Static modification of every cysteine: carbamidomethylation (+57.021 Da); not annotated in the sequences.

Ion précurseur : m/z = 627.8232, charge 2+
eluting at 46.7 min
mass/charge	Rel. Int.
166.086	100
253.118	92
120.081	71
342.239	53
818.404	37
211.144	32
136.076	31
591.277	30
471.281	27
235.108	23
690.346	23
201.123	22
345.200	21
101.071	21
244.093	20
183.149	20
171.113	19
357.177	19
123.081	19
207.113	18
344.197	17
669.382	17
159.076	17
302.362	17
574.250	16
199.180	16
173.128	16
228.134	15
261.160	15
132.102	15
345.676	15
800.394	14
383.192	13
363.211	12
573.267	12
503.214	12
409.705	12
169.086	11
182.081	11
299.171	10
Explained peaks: y1 = 166.086 | y2 = 253.118 | b2 = 244.093 | b3 = 357.177 | b5 = 591.277 | b6 = 690.346 | b7 = 818.404 | y2-H2O = 235.108 | b4-NH3 = 503.214 | b5-H2O = 573.267 | b5-NH3 = 574.250 | b7-H2O = 800.394 | a1 = 101.071 | internal AS = 159.076 | internal AV = 171.113 | internal VQ = 228.134 | internal AVQ = 299.171 | immonium F = 120.081 | immonium Y = 136.076
Potential peptides:
1. QDIYAVQLASF: confident
PTMs: none | Molecular formula: C58H87N13O18 | Precursor error: +2.1 ppm | Explained intensity: 60% | Cleavages seen: 7 of 10 | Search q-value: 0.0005 | Residues the ladder does not order: Q1-D2, Y4-A5, L8-A9

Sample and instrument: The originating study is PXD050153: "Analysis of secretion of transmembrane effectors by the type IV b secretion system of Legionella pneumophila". Sample from Legionella pneumophila. Proteolysis was carried out with trypsin. The spectra come from Q Exactive, and fragmentation was by HCD.